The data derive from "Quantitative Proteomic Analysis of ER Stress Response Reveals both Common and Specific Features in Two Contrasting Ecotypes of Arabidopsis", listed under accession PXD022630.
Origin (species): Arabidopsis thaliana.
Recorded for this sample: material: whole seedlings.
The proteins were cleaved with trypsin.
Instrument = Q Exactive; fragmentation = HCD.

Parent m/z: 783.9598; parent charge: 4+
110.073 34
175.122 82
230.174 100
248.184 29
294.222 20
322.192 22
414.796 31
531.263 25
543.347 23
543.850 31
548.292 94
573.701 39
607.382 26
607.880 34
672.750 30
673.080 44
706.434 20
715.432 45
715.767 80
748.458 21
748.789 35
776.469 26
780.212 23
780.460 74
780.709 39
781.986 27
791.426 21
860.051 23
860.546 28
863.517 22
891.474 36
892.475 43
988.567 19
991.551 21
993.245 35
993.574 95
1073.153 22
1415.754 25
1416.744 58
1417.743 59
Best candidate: [+229.1629]-K[+229.1629]LQQEQFK[+229.1629]PAEQVTLEPFER - fairly confident
Modifications: a TMT 6/10/11-plex tag on the N-terminus, a TMT 6/10/11-plex tag on K1 and a TMT 6/10/11-plex tag on K8
Formula: C134[13C]12H233N32[15N]3O40
Monoisotopic mass: 3131.7588 Da
Mass error: +16.4 ppm
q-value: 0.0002
Neutral mass: 3131.810 Da
Order not fixed by the main ion series: L2-Q3, Q4-E5, F7-V13, T14-E16, P17-E19
Peak annotations:
ion	m/z
intact tag	230.17
y4	548.29
y1	175.12
y7	891.47
b6++ 13C	607.88
b3++	414.80
b5++ 13C	543.85
b6++	607.38
y4-NH3	531.26
b5++	543.35
b1++	294.22